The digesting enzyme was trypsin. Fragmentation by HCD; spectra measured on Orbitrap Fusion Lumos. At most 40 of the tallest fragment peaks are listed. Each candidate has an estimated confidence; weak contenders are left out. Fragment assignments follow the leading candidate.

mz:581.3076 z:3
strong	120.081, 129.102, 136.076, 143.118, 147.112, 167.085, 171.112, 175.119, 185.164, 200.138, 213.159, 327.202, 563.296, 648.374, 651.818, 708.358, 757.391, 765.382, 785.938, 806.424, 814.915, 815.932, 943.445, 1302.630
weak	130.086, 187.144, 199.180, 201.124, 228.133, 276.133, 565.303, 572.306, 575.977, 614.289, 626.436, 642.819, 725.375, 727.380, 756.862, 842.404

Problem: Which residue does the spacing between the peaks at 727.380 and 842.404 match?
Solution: Measured gap 115.024 versus residue mass 115.027: a match to aspartate (D).

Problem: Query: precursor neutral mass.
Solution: By the relation M = (m/z − 1.00728) × 3, M is 1740.901 Da.

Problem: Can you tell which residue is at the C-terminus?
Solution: Arginine, i.e. R.

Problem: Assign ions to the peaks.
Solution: y1 +R 175.119 | y4 +FYE 614.289 | y5 +L 727.380 | y6 +D 842.404 | y7 +T 943.445 | y11 1302.630 | y11^2+ 651.818 | y12^2+ +L 708.358 | y13^2+ +N 765.382 | y14^2+ +V 814.915 | b2 +IV 213.159 | b3 +N 327.202 | y11-H2O^2+ 642.819 | y13-NH3^2+ 756.862 | a2 185.164 | int LG-CO 143.118 | int LG 171.112 | int NL-CO 200.138 | int NL 228.133 | imm(F) 120.081 | imm(Y) 136.076

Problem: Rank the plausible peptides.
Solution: IVNLGSSKTDLFYER [confident]